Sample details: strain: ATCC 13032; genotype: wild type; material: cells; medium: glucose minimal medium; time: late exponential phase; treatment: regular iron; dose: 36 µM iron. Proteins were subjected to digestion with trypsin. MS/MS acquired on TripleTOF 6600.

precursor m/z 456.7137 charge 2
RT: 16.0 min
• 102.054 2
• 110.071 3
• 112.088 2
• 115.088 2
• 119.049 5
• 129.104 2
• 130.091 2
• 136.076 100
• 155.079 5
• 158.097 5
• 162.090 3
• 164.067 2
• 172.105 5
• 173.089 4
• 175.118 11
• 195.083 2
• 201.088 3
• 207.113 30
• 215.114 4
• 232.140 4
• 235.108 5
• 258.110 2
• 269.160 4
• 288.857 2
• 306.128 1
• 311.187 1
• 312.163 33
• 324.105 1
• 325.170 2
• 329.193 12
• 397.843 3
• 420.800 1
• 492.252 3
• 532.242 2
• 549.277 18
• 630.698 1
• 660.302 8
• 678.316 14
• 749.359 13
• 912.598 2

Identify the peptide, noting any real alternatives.
YAEGYPGR
Probability: 0.99

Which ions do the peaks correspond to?
175.118 y1, 232.140 y2, 329.193 y3, 492.252 y4, 549.277 y5, 678.316 y6, 749.359 y7, 235.108 b2, 215.114 y2-NH3, 312.163 y3-NH3, 660.302 y6-H2O, 207.113 a2, 201.088 int(AE), 258.110 int(AEG), 102.054 immonium E, 112.088 immonium R-NH3, 136.076 immonium Y

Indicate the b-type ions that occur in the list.
b2.

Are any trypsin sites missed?
No missed cleavages.

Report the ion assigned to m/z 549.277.
Ion y5 is the peak at m/z 549.277: the last 5 residues (GYPGR), charge 1+.